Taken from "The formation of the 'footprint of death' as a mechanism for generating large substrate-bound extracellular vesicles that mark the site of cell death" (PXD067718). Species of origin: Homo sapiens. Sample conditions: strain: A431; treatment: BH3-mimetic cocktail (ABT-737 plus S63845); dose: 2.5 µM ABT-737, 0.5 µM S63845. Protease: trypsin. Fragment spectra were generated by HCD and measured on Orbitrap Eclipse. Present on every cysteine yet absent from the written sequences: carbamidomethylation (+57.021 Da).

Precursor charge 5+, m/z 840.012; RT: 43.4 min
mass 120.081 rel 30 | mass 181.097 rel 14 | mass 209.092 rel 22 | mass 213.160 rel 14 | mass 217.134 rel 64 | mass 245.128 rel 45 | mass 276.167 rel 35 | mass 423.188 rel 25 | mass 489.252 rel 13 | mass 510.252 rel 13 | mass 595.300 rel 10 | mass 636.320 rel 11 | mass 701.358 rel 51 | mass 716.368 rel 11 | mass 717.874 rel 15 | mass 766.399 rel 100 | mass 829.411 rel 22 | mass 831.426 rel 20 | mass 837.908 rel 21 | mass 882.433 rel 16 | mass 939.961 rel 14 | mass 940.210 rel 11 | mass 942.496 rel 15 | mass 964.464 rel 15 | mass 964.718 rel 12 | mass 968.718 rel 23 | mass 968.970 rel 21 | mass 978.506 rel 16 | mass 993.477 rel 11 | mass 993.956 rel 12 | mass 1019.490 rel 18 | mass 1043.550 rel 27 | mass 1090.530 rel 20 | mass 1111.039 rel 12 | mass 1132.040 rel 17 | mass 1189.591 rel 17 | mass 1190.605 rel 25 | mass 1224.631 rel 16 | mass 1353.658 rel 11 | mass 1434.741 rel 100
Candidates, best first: {"EPVDFEQWIEKDLVHTEGQLQNEEIVAHDGSATYLR": "60%"}
Neutral mass: 4195.024 Da
Assigned peaks:
- y8, 882.433
- y9, 1019.490
- y9^2, 510.252
- y10, 1090.530
- y11, 1189.591
- y11^2, 595.300
- y13^2, 716.368
- y15^2, 837.908
- b2-H2O, 209.092
- b4-H2O, 423.188
- b19-H2O^2, 1132.040
- F immonium, 120.081
Likely also present: FPPFFTLQPNVDTR/2 at m/z 839.93, with b2 245.128, y2 276.167, b4 489.252, b5 636.320, y6 701.358, y7 829.411, y8 942.496, b8 978.506, y9 1043.550, y12 1434.741